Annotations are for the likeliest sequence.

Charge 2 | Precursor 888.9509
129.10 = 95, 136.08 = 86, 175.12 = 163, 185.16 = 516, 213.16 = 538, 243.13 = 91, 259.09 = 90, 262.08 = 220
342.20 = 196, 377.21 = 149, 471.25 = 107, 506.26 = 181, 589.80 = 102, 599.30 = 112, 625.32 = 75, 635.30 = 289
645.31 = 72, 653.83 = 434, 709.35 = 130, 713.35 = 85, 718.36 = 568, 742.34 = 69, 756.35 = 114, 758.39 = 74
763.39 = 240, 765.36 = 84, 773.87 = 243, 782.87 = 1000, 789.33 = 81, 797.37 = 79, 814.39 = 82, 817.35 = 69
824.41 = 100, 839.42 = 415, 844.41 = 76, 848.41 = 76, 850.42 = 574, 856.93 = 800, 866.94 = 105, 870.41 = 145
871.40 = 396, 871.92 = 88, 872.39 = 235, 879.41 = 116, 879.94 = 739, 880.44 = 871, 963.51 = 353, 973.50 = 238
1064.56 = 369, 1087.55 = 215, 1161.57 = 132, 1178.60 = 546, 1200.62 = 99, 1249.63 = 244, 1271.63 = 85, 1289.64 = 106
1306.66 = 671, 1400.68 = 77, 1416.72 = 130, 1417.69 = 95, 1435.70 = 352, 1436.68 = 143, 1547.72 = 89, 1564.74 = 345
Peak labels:
ion	m/z
y1 +R	175.12
y3 +TT	377.21
y4 +E	506.26
y5 +E	635.30
y6 +K	763.39
y7 +S	850.42
y8 +L	963.51
y9 +T	1064.56
y10 +N	1178.60
y10++	589.80
y11 +A	1249.63
y11++	625.32
y12 +G	1306.66
y12++	653.83
y13 +E	1435.70
y13++	718.36
y14 +E	1564.74
y14++	782.87
y15++ +L	839.42
b2 +VL	213.16
b3 +E	342.20
b4 +E	471.25
b6 +GA	599.30
b7 +N	713.35
b8 +T	814.39
b12	1271.63
b13 +E	1400.68
y10-NH3	1161.57
y12-NH3	1289.64
y12-NH3++	645.31
y13-H2O	1417.69
y13-H2O++	709.35
y14-NH3	1547.72
y14-H2O++	773.87
b8-NH3	797.37
a2	185.16
parent-H2O++	879.94
parent-NH3++	880.44
int LE	243.13
int EE	259.09
Possible identities:
* VLEEGANTLSKEETTR - very high, 99%
Chemical formula: C73H125N21O30
Error: -1.6 ppm
Matched intensity: 75%
Backbone bonds with an ion: 14 of 15
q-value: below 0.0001
Measured neutral mass: 1775.887 Da

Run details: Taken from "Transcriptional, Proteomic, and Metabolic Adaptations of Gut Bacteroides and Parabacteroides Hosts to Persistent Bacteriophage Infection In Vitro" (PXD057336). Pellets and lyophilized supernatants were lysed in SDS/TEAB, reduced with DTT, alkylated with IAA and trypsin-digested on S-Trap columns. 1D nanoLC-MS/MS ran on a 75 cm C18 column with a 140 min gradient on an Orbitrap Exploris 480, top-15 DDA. Proteolytic enzyme: trypsin. Measured on Orbitrap Exploris 480 (HCD).